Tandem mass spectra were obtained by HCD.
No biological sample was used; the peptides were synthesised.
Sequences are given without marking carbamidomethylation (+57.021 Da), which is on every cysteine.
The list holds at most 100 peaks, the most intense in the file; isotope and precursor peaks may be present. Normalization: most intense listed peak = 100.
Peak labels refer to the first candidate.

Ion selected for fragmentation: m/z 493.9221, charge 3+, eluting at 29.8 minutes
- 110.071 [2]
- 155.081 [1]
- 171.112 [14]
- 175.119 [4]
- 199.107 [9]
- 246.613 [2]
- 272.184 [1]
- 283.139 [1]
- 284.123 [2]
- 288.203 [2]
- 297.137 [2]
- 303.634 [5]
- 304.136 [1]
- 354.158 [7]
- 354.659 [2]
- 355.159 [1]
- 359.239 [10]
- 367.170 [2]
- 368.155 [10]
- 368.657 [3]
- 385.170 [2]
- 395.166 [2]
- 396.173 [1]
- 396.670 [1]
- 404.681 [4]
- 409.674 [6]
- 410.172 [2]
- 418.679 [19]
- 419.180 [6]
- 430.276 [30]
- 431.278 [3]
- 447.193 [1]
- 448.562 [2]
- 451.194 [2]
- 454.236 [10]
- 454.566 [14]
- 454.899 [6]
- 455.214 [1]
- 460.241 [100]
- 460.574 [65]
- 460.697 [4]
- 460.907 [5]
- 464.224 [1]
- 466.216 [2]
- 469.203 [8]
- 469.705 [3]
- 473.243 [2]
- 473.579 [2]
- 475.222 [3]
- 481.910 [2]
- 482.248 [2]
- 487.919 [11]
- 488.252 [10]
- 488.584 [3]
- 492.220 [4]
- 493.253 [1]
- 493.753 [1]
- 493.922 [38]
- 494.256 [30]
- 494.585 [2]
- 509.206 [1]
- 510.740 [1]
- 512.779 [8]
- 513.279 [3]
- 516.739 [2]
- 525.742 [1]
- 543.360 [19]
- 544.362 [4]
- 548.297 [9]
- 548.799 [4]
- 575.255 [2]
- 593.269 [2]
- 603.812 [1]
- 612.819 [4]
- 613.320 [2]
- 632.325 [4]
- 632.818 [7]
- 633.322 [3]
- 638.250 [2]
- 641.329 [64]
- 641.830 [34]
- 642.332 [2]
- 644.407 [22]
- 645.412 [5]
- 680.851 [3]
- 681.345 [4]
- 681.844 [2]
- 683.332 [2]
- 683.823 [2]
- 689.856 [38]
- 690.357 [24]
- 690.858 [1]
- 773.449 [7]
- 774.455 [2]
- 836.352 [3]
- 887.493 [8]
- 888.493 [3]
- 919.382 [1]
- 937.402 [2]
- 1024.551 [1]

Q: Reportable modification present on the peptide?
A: No modification to report.

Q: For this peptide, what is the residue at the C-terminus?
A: Arginine [R].

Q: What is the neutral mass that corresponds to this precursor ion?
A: With 1.00728 as the proton mass, (m/z − 1.00728) × 3 = 1478.744 Da.

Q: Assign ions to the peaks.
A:
| m/z | ion |
|---|---|
| 110.071 | imm. H |
| 155.081 | int(PG) |
| 171.112 | a2 |
| 175.119 | y1 |
| 199.107 | b2 |
| 272.184 | y5^2+ |
| 284.123 | int(PGE) |
| 288.203 | y2 |
| 297.137 | b6^2+ |
| 354.158 | b7^2+ |
| 354.659 | b7^2+ 13C |
| 355.159 | int(PGEA) |
| 359.239 | y3 |
| 385.170 | b4 |
| 395.166 | int(GEAH) |
| 409.674 | b8-18^2+ |
| 410.172 | b8-18^2+ 13C |
| 418.679 | b8^2+ |
| 419.180 | b8^2+ 13C |
| 430.276 | y4 |
| 431.278 | y4 13C |
| 460.241 | y13^3+ |
| 460.574 | y13^3+ 13C |
| 460.907 | y13^3+ 13C2 |
| 469.203 | b9^2+ |
| 469.705 | b9^2+ 13C |
| 487.919 | p-18^3+ |
| 488.252 | p-18^3+ 13C |
| 488.584 | p-18^3+ 13C2 |
| 492.220 | int(PGEAH) |
| 493.922 | p^3+ |
| 494.256 | p^3+ 13C |
| 512.779 | y9^2+ |
| 513.279 | y9^2+ 13C |
| 516.739 | b10-18^2+ |
| 525.742 | b10^2+ |
| 543.360 | y5 |
| 544.362 | y5 13C |
| 548.297 | y10^2+ |
| 548.799 | y10^2+ 13C |
| 575.255 | b6-18 |
| 593.269 | b6 |
| 603.812 | y11-18^2+ |
| 612.819 | y11^2+ |
| 613.320 | y11^2+ 13C |
| 632.325 | y12-18^2+ |
| 632.818 | y12-17^2+ |
| 633.322 | y12-17^2+ 13C |
| 641.329 | y12^2+ |
| 641.830 | y12^2+ 13C |
| 642.332 | y12^2+ 13C2 |
| 644.407 | y6 |
| 645.412 | y6 13C |
| 680.851 | y13-18^2+ |
| 681.345 | y13-17^2+ |
| 681.844 | y13-17^2+ 13C |
| 689.856 | y13^2+ |
| 690.357 | y13^2+ 13C |
| 690.858 | y13^2+ 13C2 |
| 773.449 | y7 |
| 774.455 | y7 13C |
| 836.352 | b8 |
| 887.493 | y8 |
| 888.493 | y8 13C |
| 919.382 | b9-18 |
| 937.402 | b9 |
| 1024.551 | y9 |

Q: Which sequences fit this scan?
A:
* TPGEAHNETLAALR, probability 99%